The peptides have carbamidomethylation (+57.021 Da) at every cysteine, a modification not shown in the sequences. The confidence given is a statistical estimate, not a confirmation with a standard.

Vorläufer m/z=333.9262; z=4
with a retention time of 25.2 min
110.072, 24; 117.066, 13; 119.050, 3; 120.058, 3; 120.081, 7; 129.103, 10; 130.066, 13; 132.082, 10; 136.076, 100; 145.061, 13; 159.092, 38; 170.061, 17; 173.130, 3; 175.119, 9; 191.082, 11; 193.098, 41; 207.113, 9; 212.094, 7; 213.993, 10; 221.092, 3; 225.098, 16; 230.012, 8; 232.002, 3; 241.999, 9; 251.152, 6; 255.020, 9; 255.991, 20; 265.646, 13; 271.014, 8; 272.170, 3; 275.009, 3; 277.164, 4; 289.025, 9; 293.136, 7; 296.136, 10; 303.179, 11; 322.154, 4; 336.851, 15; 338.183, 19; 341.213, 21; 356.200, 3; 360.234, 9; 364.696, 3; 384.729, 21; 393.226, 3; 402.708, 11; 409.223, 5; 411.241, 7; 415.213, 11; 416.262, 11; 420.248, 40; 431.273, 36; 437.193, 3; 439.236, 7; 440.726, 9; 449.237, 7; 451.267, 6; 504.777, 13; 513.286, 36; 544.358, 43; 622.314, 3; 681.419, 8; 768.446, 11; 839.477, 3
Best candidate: SGYWASHLAGRK (near certain, 99%)
Modified residues: none
Calculated mass: 1331.6735 Da
Error: +1.7 ppm
Protein: UDP-glucose:glycoprotein glucosyltransferase 1 (UGGT1, Q9NYU2)
Species: Homo sapiens
Order taken from the database: S1-G2, G10-K12
Fragment ions:
110.072, 24 <imm(H)>; 117.066, 13 <a2>; 119.050, 3 <none>; 120.058, 3 <none>; 120.081, 7 <none>; 129.103, 10 <y1-H2O>; 130.066, 13 <none>; 132.082, 10 <none>; 136.076, 100 <imm(Y)>; 145.061, 13 <b2>; 159.092, 38 <imm(W)>; 170.061, 17 <none>; 173.130, 3 <none>; 175.119, 9 <none>; 191.082, 11 <none>; 193.098, 41 <internal GY-CO>; 207.113, 9 <none>; 212.094, 7 <none>; 213.993, 10 <none>; 221.092, 3 <internal GY>; 225.098, 16 <internal SH>; 230.012, 8 <none>; 232.002, 3 <none>; 241.999, 9 <none>; 251.152, 6 <internal HL>; 255.020, 9 <none>; 255.991, 20 <none>; 265.646, 13 <none>; 271.014, 8 <none>; 272.170, 3 <none>; 275.009, 3 <none>; 277.164, 4 <none>; 289.025, 9 <none>; 293.136, 7 <none>; 296.136, 10 <internal ASH>; 303.179, 11 <none>; 322.154, 4 <none>; 336.851, 15 <none>; 338.183, 19 <internal SHL>; 341.213, 21 <y6++>; 356.200, 3 <none>; 360.234, 9 <y3>; 364.696, 3 <none>; 384.729, 21 <y7++>; 393.226, 3 <none>; 402.708, 11 <none>; 409.223, 5 <internal ASHL>; 411.241, 7 <y8-H2O++>; 415.213, 11 <none>; 416.262, 11 <none>; 420.248, 40 <y8++>; 431.273, 36 <y4>; 437.193, 3 <none>; 439.236, 7 <none>; 440.726, 9 <none>; 449.237, 7 <none>; 451.267, 6 <none>; 504.777, 13 <y9-NH3++>; 513.286, 36 <y9++>; 544.358, 43 <y5>; 622.314, 3 <none>; 681.419, 8 <y6>; 768.446, 11 <y7>; 839.477, 3 <none>

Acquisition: Sample organism: Homo sapiens. Digestion of the proteins employed trypsin. The spectra were recorded with HCD fragmentation.